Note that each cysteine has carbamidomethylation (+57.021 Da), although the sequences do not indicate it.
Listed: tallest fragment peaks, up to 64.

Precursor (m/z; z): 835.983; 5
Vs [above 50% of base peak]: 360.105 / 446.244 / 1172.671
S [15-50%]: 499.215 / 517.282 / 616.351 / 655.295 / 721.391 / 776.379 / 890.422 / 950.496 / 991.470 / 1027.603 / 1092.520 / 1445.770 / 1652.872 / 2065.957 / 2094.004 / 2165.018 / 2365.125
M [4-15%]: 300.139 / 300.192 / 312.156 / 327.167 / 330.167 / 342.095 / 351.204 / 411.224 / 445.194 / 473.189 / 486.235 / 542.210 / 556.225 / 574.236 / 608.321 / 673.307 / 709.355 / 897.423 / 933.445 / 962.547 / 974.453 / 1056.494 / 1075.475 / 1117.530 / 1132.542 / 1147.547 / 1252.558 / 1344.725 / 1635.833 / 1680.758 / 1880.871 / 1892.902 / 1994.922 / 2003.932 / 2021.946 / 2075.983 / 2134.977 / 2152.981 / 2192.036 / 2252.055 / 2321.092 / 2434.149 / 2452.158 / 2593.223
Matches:
  DEDITVVMGVNQDKYDAANHHVISNASCTTNCVAPMAK (fairly confident, 90%)
Modifications: only the fixed ones; Monoisotopic mass: 4174.8816 Da; Intensity explained: 49%; Backbone bonds with an ion: 12 of 37; Source protein: Glyceraldehyde-3-phosphate dehydrogenase 2 (gap2, A0ABY3Z951); Location: 126-163; Organism: Streptomyces rimosus; Measured neutral mass: 4174.879 Da; Order taken from the database: D1-D3, V7-S27, P35-K38
Fragment ions:
360.105 → b3
446.244 → y4
890.422 → y8
517.282 → y5
776.379 → y7
991.470 → y9
616.351 → y6
1092.520 → y10
655.295 → b6-18
445.194 → a4
473.189 → b4
556.225 → b5-18
574.236 → b5
1252.558 → y11
974.453 → y9-17
300.139 → internal APM
312.156 → internal DIT-18
342.095 → b3-18
300.192 → internal TVV
2021.946 → y37-18^2
673.307 → b6
330.167 → internal DIT
486.235 → internal NQDK

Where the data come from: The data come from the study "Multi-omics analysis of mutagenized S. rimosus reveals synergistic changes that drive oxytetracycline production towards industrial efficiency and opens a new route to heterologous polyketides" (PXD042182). The sample comes from Streptomyces rimosus subsp. rimosus. Experimental condition: material: cells. The digestion used trypsin. Mass spectrometer: Q Exactive HF. Multiply charged fragments may be listed at their singly charged m/z, since the data were charge-deconvoluted.